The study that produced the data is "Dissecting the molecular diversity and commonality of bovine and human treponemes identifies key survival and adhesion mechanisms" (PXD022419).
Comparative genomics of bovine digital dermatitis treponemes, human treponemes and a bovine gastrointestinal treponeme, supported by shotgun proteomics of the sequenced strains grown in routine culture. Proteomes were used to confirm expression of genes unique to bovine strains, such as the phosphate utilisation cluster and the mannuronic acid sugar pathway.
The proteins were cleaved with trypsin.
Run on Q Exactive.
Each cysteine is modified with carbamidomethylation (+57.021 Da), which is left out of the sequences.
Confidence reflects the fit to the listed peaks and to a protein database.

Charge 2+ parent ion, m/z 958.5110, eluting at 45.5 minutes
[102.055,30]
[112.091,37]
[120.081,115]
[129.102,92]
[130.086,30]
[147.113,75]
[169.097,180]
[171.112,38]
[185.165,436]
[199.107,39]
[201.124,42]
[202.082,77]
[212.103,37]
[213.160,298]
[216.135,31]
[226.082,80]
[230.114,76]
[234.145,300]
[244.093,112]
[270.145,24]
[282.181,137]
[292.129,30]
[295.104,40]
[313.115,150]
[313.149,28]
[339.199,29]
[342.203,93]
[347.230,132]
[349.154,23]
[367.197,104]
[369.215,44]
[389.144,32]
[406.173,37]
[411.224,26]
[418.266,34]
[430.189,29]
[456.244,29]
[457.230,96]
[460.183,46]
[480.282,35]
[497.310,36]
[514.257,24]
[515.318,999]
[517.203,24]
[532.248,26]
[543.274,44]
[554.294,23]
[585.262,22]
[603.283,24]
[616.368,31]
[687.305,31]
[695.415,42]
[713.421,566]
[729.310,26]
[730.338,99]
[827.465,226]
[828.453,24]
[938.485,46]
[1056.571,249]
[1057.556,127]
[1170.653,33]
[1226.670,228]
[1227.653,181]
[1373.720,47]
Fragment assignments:
| m/z | ion |
|---|---|
| 147.11 | y1 +K |
| 234.15 | y2 +S |
| 347.23 | y3 +I |
| 418.27 | y4 +A |
| 515.32 | y5 +P |
| 616.37 | y6 +T |
| 713.42 | y7 +P |
| 827.47 | y8 +N |
| 1056.57 | y10 +TQ |
| 1226.67 | y12 +GI |
| 213.16 | b2 +IV |
| 342.20 | b3 +E |
| 456.24 | b4 +N |
| 543.27 | b5 +S |
| 129.10 | y1-H2O |
| 130.09 | y1-NH3 |
| 216.14 | y2-H2O |
| 497.31 | y5-H2O |
| 695.42 | y7-H2O |
| 938.49 | y9-NH3 |
| 730.34 | b7-NH3 |
| 185.17 | a2 |
| 169.10 | internal PA |
| 171.11 | internal GI |
| 199.11 | internal PT |
| 201.12 | internal IS |
| 202.08 | internal NS |
| 212.10 | internal NP |
| 226.08 | internal EN-H2O |
| 230.11 | internal TQ |
| 244.09 | internal EN |
| 270.15 | internal TPA |
| 282.18 | internal PAI |
| 292.13 | internal SFG |
| 313.15 | internal NPT |
| 349.15 | internal NSF |
| 367.20 | internal PTPA |
| 369.22 | internal PAIS |
| 406.17 | internal NSFG |
| 480.28 | internal PTPAI |
| 102.06 | immonium E |
| 120.08 | immonium F |
Peptide call: IVENSFGITQNPTPAISK
Estimated confidence: 99%
PTMs: none
Elemental formula: C85H138N22O28
Monoisotopic mass: 1915.0051 Da
Error: +1.2 ppm
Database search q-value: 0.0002
Order not shown by the fragments: I1-V2, G7-I8, T9-Q10